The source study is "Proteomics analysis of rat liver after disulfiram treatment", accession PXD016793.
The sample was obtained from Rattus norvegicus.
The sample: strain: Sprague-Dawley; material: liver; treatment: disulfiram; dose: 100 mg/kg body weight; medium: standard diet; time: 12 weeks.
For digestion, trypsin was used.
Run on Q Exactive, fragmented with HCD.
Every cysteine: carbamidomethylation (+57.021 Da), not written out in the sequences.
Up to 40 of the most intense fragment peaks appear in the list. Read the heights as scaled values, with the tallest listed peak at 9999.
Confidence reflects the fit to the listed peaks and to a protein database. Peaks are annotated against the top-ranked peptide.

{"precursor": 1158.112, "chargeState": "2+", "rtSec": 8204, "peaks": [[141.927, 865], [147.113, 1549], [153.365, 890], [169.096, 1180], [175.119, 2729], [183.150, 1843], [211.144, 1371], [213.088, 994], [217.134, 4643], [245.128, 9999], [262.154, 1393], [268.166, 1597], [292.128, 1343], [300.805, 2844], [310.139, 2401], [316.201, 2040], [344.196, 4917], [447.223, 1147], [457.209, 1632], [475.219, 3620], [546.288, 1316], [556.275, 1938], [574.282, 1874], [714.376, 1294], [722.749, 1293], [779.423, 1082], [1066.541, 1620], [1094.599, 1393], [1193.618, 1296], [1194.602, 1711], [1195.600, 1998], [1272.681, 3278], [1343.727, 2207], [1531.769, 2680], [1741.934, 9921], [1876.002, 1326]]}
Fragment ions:
147.113,y1 +K
714.376,y6
1272.681,y12
1343.727,y13 +A
1531.769,y15 +GM
1741.934,y17 +PI
475.219,b4
574.282,b5 +V
213.088,b2-H2O
310.139,b3-H2O
457.209,b4-H2O
556.275,b5-H2O
447.223,a4
546.288,a5
268.166,internal-PIG
292.128,internal-AYG
344.196,internal-PFV
Sequences that fit:
#1 ETPFVPIGMAGFAAIVAYGLYK: highly likely, 90%
Molecular formula: C112H167N23O28S; Theoretical neutral mass: 2314.2072 Da; Cleavages seen: 7 of 21; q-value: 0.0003; Protein: HIG1 domain family member 1A, mitochondrial (Higd1a, Q8VH49); Protein positions: 26-47; Organism: Rattus norvegicus; Residues whose order the peaks leave open: E1-F4, P6-I7, G8-M9, G11-V16, A17-Y21